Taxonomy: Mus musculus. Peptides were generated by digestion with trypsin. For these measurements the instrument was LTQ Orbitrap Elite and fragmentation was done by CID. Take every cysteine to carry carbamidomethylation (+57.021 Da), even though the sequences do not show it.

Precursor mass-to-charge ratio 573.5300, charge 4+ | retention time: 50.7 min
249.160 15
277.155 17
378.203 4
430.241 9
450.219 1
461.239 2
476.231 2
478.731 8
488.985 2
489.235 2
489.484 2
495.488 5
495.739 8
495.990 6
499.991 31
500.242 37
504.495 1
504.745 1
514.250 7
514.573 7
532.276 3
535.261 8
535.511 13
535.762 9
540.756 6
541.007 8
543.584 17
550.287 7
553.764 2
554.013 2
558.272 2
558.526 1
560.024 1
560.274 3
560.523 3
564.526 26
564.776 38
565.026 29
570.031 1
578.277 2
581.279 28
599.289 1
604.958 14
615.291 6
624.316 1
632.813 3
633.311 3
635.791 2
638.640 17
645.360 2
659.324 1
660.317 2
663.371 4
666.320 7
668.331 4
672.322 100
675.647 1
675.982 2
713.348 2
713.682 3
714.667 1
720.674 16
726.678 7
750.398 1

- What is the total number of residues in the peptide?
  The peptide has 22 residues.

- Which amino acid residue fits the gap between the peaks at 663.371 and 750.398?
  Here the gap is 87.027, a match for serine (S) with its residue mass of 87.032.

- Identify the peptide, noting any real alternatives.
  1. IYTTALSDRDQAGSSTGHPASR - 0.99

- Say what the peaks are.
  430.241 y4 | 624.316 y6 | 450.219 y9²⁺ | 478.731 y10²⁺ | 514.250 y11²⁺ | 578.277 y12²⁺ | 635.791 y13²⁺ | 476.231 y14³⁺ | 514.573 y15³⁺ | 543.584 y16³⁺ | 581.279 y17³⁺ | 604.958 y18³⁺ | 638.640 y19³⁺ | 672.322 y20³⁺ | 504.495 y20⁴⁺ | 726.678 y21³⁺ | 277.155 b2 | 378.203 b3 | 550.287 b5 | 663.371 b6 | 750.398 b7 | 632.813 b11²⁺ | 668.331 b12²⁺ | 461.239 b4-H2O | 532.276 b5-H2O | 645.360 b6-H2O | 560.274 b10-NH3²⁺ | 659.324 b12-H2O²⁺ | 249.160 a2 | 504.745 y20⁴⁺ isotope | 633.311 b11²⁺ isotope